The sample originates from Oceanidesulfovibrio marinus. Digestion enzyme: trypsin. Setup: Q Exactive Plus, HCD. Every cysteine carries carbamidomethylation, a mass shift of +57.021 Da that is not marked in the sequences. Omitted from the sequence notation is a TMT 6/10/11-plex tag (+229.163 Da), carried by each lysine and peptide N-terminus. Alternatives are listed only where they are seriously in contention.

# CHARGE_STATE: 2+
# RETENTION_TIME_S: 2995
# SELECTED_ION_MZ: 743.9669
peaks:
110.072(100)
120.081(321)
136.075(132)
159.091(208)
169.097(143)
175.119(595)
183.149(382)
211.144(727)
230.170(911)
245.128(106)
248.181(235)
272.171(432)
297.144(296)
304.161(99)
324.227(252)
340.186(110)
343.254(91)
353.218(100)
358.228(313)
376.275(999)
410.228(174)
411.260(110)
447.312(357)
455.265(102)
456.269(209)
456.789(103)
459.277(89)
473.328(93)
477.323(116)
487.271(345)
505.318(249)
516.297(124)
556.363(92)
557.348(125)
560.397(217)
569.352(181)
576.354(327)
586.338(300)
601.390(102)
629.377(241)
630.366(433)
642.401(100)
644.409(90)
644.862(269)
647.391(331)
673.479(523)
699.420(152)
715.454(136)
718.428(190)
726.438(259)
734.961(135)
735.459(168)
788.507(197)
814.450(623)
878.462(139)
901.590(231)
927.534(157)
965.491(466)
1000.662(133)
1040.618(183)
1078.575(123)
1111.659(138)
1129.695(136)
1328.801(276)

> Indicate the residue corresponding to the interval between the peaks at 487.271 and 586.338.
gap=99.067; residue=valine (V); residue mass=99.068

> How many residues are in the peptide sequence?
It has 9 residues.

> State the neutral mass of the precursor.
Using (m/z − 1.00728) × 2, the mass is 1485.919 Da.

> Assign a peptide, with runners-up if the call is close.
QEVLDLLAK (almost certain, 99%)

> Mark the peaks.
  376.275 y1
  230.170 intact tag
  814.450 b5
  673.479 y4
  447.312 y2
  487.271 b2
  358.228 b1
  586.338 b3
  901.590 y6
  560.397 y3
  788.507 y5
  1040.618 b7
  735.459 p-H2O 2+ 13C
  927.534 b6
  699.420 b4
  1111.659 b8
  1129.695 y8
  734.961 p-H2O 2+
  1000.662 y7
  459.277 a2

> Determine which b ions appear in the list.
b1, b2, b3, b4, b5, b6, b7 and b8.